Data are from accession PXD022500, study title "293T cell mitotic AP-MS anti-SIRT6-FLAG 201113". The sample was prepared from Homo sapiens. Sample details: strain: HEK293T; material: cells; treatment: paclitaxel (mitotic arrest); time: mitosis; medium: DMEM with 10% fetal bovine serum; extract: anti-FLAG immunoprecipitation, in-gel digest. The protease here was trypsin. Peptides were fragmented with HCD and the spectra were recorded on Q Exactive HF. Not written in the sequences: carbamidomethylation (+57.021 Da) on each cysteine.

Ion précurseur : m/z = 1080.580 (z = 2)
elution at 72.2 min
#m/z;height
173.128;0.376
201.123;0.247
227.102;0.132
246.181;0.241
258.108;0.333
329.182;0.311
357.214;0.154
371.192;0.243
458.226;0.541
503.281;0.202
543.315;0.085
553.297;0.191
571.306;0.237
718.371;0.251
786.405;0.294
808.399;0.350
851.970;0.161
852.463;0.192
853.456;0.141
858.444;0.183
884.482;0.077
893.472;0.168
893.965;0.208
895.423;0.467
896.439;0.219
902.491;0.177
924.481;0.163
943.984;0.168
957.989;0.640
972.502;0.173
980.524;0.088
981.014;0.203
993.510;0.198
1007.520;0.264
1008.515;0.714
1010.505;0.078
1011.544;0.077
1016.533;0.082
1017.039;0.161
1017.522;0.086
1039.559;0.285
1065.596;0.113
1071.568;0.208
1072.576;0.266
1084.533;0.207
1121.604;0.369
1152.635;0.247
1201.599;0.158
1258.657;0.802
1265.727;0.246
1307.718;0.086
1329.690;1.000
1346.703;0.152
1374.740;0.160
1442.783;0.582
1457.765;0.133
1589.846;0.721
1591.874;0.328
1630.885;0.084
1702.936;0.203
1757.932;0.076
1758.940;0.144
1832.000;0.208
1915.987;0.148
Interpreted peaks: none
Candidates: no reliable match
Precursor neutral mass: 2159.145 Da